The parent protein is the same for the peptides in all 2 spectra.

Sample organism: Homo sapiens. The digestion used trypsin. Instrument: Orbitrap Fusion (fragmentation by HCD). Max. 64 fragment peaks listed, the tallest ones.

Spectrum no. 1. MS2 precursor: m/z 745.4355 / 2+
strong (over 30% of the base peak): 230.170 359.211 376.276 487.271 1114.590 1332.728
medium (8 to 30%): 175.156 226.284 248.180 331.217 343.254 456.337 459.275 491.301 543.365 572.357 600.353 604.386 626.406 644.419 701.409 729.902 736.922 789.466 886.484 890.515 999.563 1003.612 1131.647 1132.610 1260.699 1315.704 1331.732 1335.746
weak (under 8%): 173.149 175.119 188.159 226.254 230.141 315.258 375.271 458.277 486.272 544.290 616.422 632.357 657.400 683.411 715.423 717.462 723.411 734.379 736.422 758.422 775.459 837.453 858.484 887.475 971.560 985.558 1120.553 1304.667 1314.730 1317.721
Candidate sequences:
- [+229.1629]-EQITGQIDK[+229.1629] 0.99
Annotation: {"whole tag": 230.170, "y1": 376.276, "b2": 487.271, "b1": 359.211, "b8": 1114.590, "y6": 890.515, "b3": 600.353, "b6": 886.484, "y5": 789.466, "a3": 572.357, "a2": 459.275, "y2": 491.301, "b4": 701.409, "a1": 331.217, "y8": 1131.647, "precursor-NH3^2+": 736.922, "b7": 999.563, "y3": 604.386, "a6": 858.484, "b5": 758.422, "precursor-H2O^2+": 736.422, "y4-NH3": 715.423}

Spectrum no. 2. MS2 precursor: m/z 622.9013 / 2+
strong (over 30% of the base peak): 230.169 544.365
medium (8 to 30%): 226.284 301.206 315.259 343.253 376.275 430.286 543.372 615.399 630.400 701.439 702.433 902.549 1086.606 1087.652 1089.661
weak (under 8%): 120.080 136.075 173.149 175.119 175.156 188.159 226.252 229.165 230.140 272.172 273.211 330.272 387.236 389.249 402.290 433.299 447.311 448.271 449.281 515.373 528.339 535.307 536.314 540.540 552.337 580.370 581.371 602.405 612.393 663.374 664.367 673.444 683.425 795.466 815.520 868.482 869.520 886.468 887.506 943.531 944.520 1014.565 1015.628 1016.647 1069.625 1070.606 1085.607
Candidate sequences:
- [+229.1629]-ISLSAPAK[+229.1629] 0.99
Annotation: {"whole tag": 230.169, "y3": 544.365, "y1": 376.275, "b1": 343.253, "y5": 702.433, "b4": 630.400, "b2": 430.286, "a1": 315.259, "y7": 902.549, "b5": 701.439, "y4": 615.399, "b3": 543.372, "a3": 515.373, "y6": 815.520, "a5": 673.444, "b4-H2O": 612.393, "b5-H2O": 683.425, "a2": 402.290, "y2": 447.311, "b7": 869.520, "a4": 602.405}

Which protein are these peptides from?
E3 ubiquitin-protein ligase RBBP6 (RBBP6, Q7Z6E9).